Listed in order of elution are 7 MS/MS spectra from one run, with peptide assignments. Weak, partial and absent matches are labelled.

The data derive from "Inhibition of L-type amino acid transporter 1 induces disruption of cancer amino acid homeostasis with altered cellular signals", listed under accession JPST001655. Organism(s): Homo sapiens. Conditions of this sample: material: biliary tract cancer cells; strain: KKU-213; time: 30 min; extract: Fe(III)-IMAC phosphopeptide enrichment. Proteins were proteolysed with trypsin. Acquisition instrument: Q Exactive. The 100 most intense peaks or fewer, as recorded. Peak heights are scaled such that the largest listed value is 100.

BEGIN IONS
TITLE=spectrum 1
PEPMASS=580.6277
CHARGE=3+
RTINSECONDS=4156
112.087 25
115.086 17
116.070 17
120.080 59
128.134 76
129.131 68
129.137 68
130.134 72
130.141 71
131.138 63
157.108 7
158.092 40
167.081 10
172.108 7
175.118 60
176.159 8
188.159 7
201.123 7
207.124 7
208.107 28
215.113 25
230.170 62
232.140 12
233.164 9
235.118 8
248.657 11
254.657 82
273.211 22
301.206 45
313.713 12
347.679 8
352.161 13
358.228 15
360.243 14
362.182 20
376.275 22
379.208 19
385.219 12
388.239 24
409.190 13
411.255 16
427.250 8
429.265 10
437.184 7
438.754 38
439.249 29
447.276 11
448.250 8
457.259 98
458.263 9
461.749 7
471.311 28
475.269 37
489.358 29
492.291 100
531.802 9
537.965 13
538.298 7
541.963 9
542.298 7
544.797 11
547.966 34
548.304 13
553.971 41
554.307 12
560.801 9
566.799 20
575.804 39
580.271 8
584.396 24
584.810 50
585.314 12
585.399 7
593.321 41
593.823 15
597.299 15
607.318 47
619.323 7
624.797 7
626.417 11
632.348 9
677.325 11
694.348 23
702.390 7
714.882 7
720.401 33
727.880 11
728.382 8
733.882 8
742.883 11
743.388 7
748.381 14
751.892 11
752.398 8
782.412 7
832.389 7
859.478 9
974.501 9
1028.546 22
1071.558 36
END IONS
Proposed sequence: (+229.16)-ASS(+79.97)PPDRIDIFGR [confident]
Monoisotopic mass: 1738.8606 Da
Species: Homo sapiens
Residues whose order the peaks leave open: P5-D6
What each peak is:
* 492.291 = y4
* 457.259 = b3-H3PO4
* 128.134 = tag reporter
* 130.134 = tag reporter
* 130.141 = tag reporter
* 129.131 = tag reporter
* 129.137 = tag reporter
* 131.138 = tag reporter
* 230.170 = intact tag
* 175.118 = y1
* 120.080 = imm(F)
* 584.810 = y10-NH3 2+
* 607.318 = y5
* 301.206 = b1
* 593.321 = y10 2+
* 158.092 = y1-NH3
* 575.804 = b9-H3PO4 2+
* 438.754 = y7 2+
* 475.269 = y4-NH3
* 1071.558 = y9-NH3
* 547.966 = prec-H3PO4 3+
* 720.401 = y6
* 215.113 = y2-NH3
* 112.087 = imm(R-NH3)
* 388.239 = b2
* 694.348 = int(PPDRID)
* 273.211 = a1
* 362.182 = y3-NH3
* 379.208 = y3
* 597.299 = int(PDRID)
* 593.823 = y10 2+ isotope
* 360.243 = a2
* 548.304 = prec-H3PO4 3+ isotope
* 385.219 = int(DRI)
* 232.140 = y2
* 585.314 = y10-NH3 2+ isotope
* 544.797 = y9 2+
* 859.478 = y7-NH3
* 632.348 = b10-H3PO4 2+
* 458.263 = b3-H3PO4 isotope
* 974.501 = y8-NH3
* 461.749 = b7-H3PO4 2+
* 624.797 = b9 2+
* 157.108 = y1-H2O
* 702.390 = y6-H2O

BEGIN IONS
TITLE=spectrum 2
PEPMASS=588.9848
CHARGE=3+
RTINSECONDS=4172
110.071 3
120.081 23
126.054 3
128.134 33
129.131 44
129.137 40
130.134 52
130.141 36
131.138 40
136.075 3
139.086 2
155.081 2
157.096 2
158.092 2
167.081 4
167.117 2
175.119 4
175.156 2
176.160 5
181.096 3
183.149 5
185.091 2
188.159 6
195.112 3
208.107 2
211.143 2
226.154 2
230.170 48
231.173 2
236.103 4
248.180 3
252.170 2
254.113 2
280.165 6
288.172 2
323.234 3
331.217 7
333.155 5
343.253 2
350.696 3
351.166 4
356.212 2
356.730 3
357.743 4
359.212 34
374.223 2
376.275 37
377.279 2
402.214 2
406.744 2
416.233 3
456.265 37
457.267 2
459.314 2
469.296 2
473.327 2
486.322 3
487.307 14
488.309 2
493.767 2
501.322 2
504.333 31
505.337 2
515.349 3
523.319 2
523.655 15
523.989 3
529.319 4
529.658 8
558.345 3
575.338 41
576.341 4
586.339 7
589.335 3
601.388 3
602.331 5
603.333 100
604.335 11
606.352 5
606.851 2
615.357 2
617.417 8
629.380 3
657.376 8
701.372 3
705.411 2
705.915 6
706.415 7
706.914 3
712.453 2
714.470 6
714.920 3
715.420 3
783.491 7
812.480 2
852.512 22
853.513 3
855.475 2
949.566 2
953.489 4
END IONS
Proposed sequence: (+229.16)-EPFPPSS(+79.97)PLQK(+229.16) [probable]; alternatively (+229.16)-EPFPPS(+79.97)SPLQK(+229.16) [unlikely]
The fragments leave the site open.
Monoisotopic mass: 1763.9265 Da
Species: Homo sapiens
Residues whose order the peaks leave open: P4-S7
What each peak is for the first candidate:
* 603.333 = b3
* 130.134 = tag reporter
* 230.170 = intact tag
* 129.131 = tag reporter
* 575.338 = a3
* 129.137 = tag reporter
* 131.138 = tag reporter
* 456.265 = b2
* 376.275 = y1
* 130.141 = tag reporter
* 359.212 = b1
* 128.134 = tag reporter
* 504.333 = y2
* 120.081 = imm(F)
* 487.307 = y2-NH3
* 604.335 = b3 isotope
* 617.417 = y3
* 331.217 = a1
* 783.491 = y5-H3PO4
* 714.470 = y4
* 183.149 = int(PL-CO)
* 606.352 = y9-H3PO4 2+
* 357.743 = y4 2+
* 167.081 = int(PS-H2O)
* 576.341 = a3 isotope
* 953.489 = b7-H3PO4
* 195.112 = int(PP)
* 486.322 = y2-H2O
* 377.279 = y1 isotope
* 606.851 = y9-H3PO4 2+ isotope
* 167.117 = int(PP-CO)
* 157.096 = int(PS-CO)
* 211.143 = int(PL)
* 505.337 = y2 isotope
* 185.091 = int(PS)
* 457.267 = b2 isotope
* 488.309 = y2-NH3 isotope
* 231.173 = intact tag isotope

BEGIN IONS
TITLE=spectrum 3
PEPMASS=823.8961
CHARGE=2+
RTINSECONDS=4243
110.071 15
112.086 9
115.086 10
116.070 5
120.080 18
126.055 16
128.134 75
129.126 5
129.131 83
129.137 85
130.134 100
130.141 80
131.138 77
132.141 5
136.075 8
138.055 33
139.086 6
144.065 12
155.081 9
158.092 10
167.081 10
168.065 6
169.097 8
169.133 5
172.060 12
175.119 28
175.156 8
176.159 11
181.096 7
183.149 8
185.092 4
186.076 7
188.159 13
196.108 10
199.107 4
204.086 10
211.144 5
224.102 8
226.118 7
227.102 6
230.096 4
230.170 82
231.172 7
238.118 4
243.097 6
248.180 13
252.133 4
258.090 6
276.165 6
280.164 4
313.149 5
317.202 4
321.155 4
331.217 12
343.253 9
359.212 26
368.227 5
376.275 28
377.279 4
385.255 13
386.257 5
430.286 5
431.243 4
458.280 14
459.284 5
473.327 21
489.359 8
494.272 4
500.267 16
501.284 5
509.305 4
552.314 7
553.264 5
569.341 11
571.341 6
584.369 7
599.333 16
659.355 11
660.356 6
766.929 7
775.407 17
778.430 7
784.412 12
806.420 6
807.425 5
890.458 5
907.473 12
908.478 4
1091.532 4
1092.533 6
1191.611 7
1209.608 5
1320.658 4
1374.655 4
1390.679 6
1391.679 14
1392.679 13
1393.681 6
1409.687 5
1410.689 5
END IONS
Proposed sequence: (+229.16)-EVSNFTMGS(+79.97)PLR [confident]
Monoisotopic mass: 1645.7738 Da
Species: Homo sapiens
Residues whose order the peaks leave open: S3-N4, M7-S9, P10-L11
What each peak is:
* 130.134 = tag reporter
* 129.137 = tag reporter
* 129.131 = tag reporter
* 230.170 = intact tag
* 130.141 = tag reporter
* 131.138 = tag reporter
* 128.134 = tag reporter
* 175.119 = y1
* 359.212 = b1
* 120.080 = imm(F)
* 458.280 = b2
* 385.255 = y3
* 331.217 = a1
* 907.473 = b6
* 659.355 = b4
* 158.092 = y1-NH3
* 112.086 = imm(R-NH3)
* 778.430 = a5
* 231.172 = intact tag isotope
* 660.356 = b4 isotope
* 806.420 = b5
* 1092.533 = y10-H3PO4 isotope
* 430.286 = a2
* 368.227 = y3-NH3
* 129.126 = tag reporter
* 459.284 = b2 isotope
* 807.425 = b5 isotope
* 386.257 = y3 isotope
* 132.141 = tag reporter isotope
* 1091.532 = y10-H3PO4
* 908.478 = b6 isotope

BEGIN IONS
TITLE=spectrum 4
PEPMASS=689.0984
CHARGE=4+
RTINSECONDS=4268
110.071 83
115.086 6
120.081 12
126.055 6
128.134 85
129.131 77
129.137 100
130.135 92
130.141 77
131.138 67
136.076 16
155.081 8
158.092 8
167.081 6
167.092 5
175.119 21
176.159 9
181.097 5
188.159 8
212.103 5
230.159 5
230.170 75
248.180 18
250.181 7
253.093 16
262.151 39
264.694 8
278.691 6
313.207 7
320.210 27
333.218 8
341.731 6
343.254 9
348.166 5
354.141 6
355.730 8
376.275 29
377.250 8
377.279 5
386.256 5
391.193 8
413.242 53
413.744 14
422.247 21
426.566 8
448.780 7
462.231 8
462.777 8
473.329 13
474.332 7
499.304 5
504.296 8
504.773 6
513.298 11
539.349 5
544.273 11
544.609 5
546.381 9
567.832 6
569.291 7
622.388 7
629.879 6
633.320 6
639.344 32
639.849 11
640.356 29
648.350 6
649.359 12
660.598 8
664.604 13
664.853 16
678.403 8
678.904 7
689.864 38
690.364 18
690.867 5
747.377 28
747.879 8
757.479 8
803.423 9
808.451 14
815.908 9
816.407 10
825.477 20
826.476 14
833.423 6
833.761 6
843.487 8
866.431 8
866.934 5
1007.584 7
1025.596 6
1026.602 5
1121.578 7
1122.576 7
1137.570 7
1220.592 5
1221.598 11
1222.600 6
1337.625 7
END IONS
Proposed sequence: (+229.16)-LRGT(+79.97)ADVTHDLQEMK(+229.16)EESR [confident]
Monoisotopic mass: 2752.3621 Da
Species: Homo sapiens
Residues whose order the peaks leave open: T4-D6, D10-L11, M14-E16
What each peak is:
* 129.137 = tag reporter
* 130.135 = tag reporter
* 128.134 = tag reporter
* 110.071 = imm(H)
* 129.131 = tag reporter
* 130.141 = tag reporter
* 230.170 = intact tag
* 131.138 = tag reporter
* 413.242 = b6-H3PO4 2+
* 262.151 = y2
* 639.344 = b10-H3PO4 2+
* 747.377 = y10 2+
* 320.210 = b4-H3PO4 2+
* 175.119 = y1
* 825.477 = b6-H3PO4
* 253.093 = int(HD)
* 664.853 = prec-H3PO4 4+ isotope
* 413.744 = b6-H3PO4 2+ isotope
* 826.476 = b6-H3PO4 isotope
* 664.604 = prec-H3PO4 4+
* 639.849 = b10-H3PO4 2+ isotope
* 544.273 = y11 3+
* 513.298 = b8-H3PO4 2+
* 816.407 = y11 2+ isotope
* 815.908 = y11 2+
* 343.254 = b1
* 158.092 = y1-NH3
* 747.879 = y10 2+ isotope
* 462.777 = b7-H3PO4 2+
* 355.730 = b5-H3PO4 2+
* 391.193 = y3
* 866.431 = y12 2+
* 462.231 = b6 2+
* 1137.570 = y7
* 569.291 = y7 2+
* 250.181 = b2 2+
* 1025.596 = b8-H3PO4
* 504.773 = y6 2+
* 278.691 = b3 2+
* 354.141 = int(THD)
* 633.320 = y8 2+
* 544.609 = y11 3+ isotope
* 539.349 = b3-NH3
* 866.934 = y12 2+ isotope
* 1026.602 = b8-H3PO4 isotope

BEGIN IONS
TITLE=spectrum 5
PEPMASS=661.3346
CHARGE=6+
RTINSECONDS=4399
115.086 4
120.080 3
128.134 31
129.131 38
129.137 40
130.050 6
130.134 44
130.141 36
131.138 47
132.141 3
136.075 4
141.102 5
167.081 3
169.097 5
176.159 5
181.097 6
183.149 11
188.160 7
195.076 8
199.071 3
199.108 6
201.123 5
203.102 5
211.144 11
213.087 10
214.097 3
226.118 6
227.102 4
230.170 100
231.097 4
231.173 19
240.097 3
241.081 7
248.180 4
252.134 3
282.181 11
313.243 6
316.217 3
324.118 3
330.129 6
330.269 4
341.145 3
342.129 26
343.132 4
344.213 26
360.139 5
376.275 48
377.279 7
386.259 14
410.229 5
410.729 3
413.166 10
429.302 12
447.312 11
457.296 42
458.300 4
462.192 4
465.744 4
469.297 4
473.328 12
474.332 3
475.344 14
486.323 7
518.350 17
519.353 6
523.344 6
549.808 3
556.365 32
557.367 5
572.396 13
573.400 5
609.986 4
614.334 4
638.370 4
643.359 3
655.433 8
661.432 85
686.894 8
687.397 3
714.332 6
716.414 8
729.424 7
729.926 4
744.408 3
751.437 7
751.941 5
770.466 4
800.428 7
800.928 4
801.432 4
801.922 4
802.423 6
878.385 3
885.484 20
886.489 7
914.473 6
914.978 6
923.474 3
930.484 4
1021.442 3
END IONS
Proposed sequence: (+229.16)-NIVVDDIT(+79.97)EQK(+229.16)PEPQDDGK(+229.16)STES(+79.97)DVK(+229.16) [unlikely]; alternatively (+229.16)-NIVVDDITEQK(+229.16)PEPQDDGK(+229.16)S(+79.97)TES(+79.97)DVK(+229.16) [unlikely]; alternatively (+229.16)-NIVVDDITEQK(+229.16)PEPQDDGK(+229.16)ST(+79.97)ES(+79.97)DVK(+229.16) [unlikely]; alternatively (+229.16)-NIVVDDIT(+79.97)EQK(+229.16)PEPQDDGK(+229.16)S(+79.97)TESDVK(+229.16) [unlikely]
The fragments leave the site open.
What each peak is for the first candidate:
* 230.170 = intact tag
* 376.275 = y1
* 131.138 = tag reporter
* 130.134 = tag reporter
* 457.296 = b2
* 129.137 = tag reporter
* 129.131 = tag reporter
* 130.141 = tag reporter
* 556.365 = b3
* 128.134 = tag reporter
* 344.213 = b1
* 885.484 = b6
* 231.173 = intact tag isotope
* 475.344 = y2
* 429.302 = a2
* 655.433 = b4
* 886.489 = b6 isotope
* 377.279 = y1 isotope
* 330.129 = int(VDD)
* 557.367 = b3 isotope
* 770.466 = b5
* 458.300 = b2 isotope
* 316.217 = a1
* 132.141 = tag reporter isotope
* 341.145 = int(PQD)
* 923.474 = y13-H3PO4 2+

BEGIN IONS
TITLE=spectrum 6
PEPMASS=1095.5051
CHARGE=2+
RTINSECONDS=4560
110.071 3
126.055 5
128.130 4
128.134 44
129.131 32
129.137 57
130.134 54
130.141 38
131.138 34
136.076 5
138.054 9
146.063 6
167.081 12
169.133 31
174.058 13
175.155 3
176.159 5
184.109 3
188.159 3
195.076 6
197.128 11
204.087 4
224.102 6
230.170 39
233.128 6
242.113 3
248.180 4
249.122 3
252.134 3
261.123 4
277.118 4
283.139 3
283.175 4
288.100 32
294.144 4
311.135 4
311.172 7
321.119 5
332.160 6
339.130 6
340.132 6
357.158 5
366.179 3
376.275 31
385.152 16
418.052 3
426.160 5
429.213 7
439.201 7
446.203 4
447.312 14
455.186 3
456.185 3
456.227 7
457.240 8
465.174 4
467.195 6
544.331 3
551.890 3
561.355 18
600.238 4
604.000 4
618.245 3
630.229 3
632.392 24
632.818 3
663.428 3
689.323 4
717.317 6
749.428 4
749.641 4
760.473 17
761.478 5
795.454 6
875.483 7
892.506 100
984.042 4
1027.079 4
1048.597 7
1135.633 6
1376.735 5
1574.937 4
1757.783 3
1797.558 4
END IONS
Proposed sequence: (+42.01)-MNPVYS(+79.97)PGSSGVPYANAK(+229.16) [probable]
Monoisotopic mass: 2189.0067 Da
Species: Homo sapiens
Residues whose order the peaks leave open: V4-S6, P7-S9, G11-V12
What each peak is:
* 892.506 = y6
* 129.137 = tag reporter
* 130.134 = tag reporter
* 128.134 = tag reporter
* 230.170 = intact tag
* 130.141 = tag reporter
* 131.138 = tag reporter
* 288.100 = b2
* 129.131 = tag reporter
* 169.133 = int(PV-CO)
* 376.275 = y1
* 632.392 = y4
* 561.355 = y3
* 385.152 = b3
* 447.312 = y2
* 174.058 = b1
* 197.128 = int(PV)
* 311.172 = int(NPV)
* 1048.597 = y8
* 875.483 = y6-NH3
* 332.160 = int(PYA)
* 1135.633 = y9
* 795.454 = y5
* 224.102 = int(PGS-H2O)
* 467.195 = b4-NH3
* 233.128 = int(PY-CO)
* 146.063 = a1
* 136.076 = imm(Y)
* 357.158 = a3
* 1376.735 = y12
* 261.123 = int(PY)
* 446.203 = int(PYAN)
* 128.130 = tag reporter
* 242.113 = int(PGS)
* 544.331 = y3-NH3

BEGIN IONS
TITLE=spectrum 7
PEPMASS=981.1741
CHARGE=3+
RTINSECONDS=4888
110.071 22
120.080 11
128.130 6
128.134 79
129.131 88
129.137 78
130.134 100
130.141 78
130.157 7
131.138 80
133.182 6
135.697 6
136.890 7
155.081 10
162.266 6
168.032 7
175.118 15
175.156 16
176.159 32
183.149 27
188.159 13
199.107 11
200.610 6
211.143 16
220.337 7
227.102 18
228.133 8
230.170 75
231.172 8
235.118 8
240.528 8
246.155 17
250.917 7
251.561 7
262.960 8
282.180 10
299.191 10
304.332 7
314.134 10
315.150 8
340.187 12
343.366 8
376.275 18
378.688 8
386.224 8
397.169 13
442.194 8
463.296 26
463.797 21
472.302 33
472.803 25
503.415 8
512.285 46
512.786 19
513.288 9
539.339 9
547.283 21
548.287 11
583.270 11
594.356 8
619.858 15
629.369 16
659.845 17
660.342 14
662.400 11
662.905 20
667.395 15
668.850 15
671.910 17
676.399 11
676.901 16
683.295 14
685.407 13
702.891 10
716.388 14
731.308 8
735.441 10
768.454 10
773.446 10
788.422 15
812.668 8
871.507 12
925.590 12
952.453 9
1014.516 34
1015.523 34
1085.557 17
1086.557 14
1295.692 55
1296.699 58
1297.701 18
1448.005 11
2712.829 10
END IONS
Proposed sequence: (+229.16)-S(+79.97)SVK(+229.16)T(+79.97)PESIVPIAPELQPSTSR [likely]; alternatively (+229.16)-S(+79.97)SVK(+229.16)TPES(+79.97)IVPIAPELQPSTSR [unlikely]
The fragments leave the site open.
Species: Homo sapiens
What each peak is for the first candidate:
* 130.134 = tag reporter
* 129.131 = tag reporter
* 131.138 = tag reporter
* 128.134 = tag reporter
* 130.141 = tag reporter
* 129.137 = tag reporter
* 230.170 = intact tag
* 1296.699 = y12 isotope
* 1295.692 = y12
* 512.285 = b5-H3PO4 2+
* 1014.516 = y9
* 1015.523 = y9 isotope
* 547.283 = y5
* 512.786 = b5-H3PO4 2+ isotope
* 1297.701 = y12 2nd isotope
* 1085.557 = y10
* 788.422 = y7
* 668.850 = b8-H3PO4 2+
* 175.118 = y1
* 1086.557 = y10 isotope
* 397.169 = b1
* 340.187 = int(PEL)
* 548.287 = y5 isotope
* 583.270 = b3
* 282.180 = int(PIA)
* 314.134 = int(PES)
* 513.288 = b5-H3PO4 2+ 2nd isotope
* 231.172 = intact tag isotope
* 386.224 = b2-H3PO4
* 128.130 = tag reporter